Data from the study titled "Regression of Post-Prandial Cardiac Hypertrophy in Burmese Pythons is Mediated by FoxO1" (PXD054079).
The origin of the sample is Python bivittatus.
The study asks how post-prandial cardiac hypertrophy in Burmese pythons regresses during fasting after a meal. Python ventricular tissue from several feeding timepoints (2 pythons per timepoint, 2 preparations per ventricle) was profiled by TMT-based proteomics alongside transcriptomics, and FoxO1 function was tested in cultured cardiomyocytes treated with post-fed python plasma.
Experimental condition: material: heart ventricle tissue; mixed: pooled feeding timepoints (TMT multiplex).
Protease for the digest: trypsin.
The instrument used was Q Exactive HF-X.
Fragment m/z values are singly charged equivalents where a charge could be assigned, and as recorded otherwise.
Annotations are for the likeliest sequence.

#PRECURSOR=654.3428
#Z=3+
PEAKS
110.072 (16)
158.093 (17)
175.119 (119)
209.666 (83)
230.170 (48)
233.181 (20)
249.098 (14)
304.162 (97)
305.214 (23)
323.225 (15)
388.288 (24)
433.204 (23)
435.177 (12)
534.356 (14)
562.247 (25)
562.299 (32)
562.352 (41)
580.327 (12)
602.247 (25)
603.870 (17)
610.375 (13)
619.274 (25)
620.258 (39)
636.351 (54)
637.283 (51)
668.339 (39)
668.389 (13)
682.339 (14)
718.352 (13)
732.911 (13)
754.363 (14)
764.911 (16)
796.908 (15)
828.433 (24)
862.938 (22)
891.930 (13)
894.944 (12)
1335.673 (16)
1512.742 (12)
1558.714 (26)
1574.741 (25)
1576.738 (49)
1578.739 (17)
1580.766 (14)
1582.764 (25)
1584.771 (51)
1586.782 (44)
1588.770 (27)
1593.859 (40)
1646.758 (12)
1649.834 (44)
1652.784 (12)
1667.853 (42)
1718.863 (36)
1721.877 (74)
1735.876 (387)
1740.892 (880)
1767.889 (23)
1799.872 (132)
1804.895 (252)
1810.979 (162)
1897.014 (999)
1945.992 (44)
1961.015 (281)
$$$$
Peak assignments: 175.12 -> y1 +R | 304.16 -> y2 +E | 433.20 -> y3 +E | 562.25 -> y4 +E | 562.30 -> y6++ +K[TMTpro]E | 562.35 -> b2 +K[TMTpro]E | 764.91 -> b7++ | 158.09 -> y1-NH3 | 1335.67 -> y8-CH4SO | 1593.86 -> b8-CH4SO | 534.36 -> a2 | 1961.02 -> prec | 305.21 -> intact tag
Peptide matches:
- K[TMTpro]EM[Oxidation]EK[TMTpro]EEEER (confidence 0.70)
- [TMTpro]-KEM[Oxidation]EK[TMTpro]EEEER (confidence 0.15)
Protein: Troponin I, cardiac muscle (TNNI3, A0A9F2WJI2) | Measured neutral mass: 1960.007 Da